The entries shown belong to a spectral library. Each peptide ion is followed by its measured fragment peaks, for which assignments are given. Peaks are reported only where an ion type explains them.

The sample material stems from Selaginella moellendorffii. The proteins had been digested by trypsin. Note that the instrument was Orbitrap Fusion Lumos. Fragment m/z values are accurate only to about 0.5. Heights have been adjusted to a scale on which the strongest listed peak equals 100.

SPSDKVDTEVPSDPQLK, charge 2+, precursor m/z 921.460
485.39 46 y_4
486.35 15 y_4 13C
614.48 21 b_6
729.59 14 b_7
784.61 100 y_7
785.62 25 y_7 13C
912.52 18 precursor-H2O^2
959.60 23 b_9
1058.69 100 b_10
1059.80 14 b_10 13C
1113.86 27 y_10
1228.92 42 y_11
1357.80 73 b_13
1358.99 33 b_13 13C
Confidence in the match: secure, 99%